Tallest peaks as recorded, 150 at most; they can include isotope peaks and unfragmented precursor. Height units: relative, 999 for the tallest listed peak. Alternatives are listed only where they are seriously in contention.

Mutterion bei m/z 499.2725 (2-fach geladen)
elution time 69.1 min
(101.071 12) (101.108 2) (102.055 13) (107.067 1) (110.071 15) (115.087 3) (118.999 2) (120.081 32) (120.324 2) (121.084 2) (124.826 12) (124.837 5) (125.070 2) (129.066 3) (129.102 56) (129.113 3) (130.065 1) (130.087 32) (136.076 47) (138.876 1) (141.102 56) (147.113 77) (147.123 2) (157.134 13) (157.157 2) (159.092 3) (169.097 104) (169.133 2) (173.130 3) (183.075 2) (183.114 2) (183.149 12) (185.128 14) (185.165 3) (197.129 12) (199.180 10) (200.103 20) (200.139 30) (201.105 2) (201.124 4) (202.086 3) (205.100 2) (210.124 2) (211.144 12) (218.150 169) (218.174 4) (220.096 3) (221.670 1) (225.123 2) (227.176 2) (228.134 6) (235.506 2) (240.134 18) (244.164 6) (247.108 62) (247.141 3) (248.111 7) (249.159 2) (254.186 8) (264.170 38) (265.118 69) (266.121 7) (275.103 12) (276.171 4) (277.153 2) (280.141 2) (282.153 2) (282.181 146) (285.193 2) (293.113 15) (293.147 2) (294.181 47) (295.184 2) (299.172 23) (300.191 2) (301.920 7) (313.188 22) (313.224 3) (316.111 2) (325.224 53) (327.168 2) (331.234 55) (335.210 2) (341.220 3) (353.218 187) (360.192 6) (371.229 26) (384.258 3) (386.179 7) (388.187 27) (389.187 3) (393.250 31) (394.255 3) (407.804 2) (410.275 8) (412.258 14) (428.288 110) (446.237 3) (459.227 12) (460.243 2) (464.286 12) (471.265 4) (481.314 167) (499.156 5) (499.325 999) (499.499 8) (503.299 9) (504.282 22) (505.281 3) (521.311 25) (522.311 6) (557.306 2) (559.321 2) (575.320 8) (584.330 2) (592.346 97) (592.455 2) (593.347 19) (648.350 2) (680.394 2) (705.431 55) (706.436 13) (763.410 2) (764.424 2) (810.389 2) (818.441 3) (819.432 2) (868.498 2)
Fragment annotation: 147.113 y1+ +K, 294.181 y2+ +F, 393.250 y3+ +V, 521.311 y4+ +Q, 592.346 y5+ +A, 705.431 y6+ +L, 353.218 y6++, 868.498 y7+ +Y, 293.113 b2+ +EY, 129.102 y1-H2O+, 130.087 y1-NH3+, 276.171 y2-H2O+, 277.153 y2-NH3+, 503.299 y4-H2O+, 504.282 y4-NH3+, 575.320 y5-NH3+, 275.103 b2-H2O+, 388.187 b3-H2O+, 459.227 b4-H2O+, 102.055 a1+, 265.118 a2+, 299.172 internal AQV, 313.188 internal LAQ, 412.258 internal LAQV, 446.237 internal AQVF, 101.071 Imm-Q, 101.108 Imm-K, 120.081 Imm-F, 136.076 Imm-Y, 121.084 Imm-F iso1, 266.121 a2+ iso1, 295.184 y2+ iso1, 389.187 b3-H2O+ iso1, 394.255 y3+ iso1, 505.281 y4-NH3+ iso1, 522.311 y4+ iso1, 593.347 y5+ iso1, 706.436 y6+ iso1
Top hit: EYLAQVFK
Estimated confidence: 0.99
Monoisotopic mass: 996.5280 Da
Precursor error: +2.4 ppm
Bond coverage: 7 of 7
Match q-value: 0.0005
Protein's organism: Mus musculus
Precursor neutral mass: 996.530 Da

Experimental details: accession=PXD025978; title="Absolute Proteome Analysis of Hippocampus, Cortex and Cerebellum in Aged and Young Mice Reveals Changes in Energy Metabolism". Organism of origin: Mus musculus. The sample: strain: C57BL/10J; extract: SDS lysate, MED FASP LysC and trypsin digest. Proteins were cut into peptides with trypsin. Spectra were recorded on Q Exactive HF using HCD fragmentation.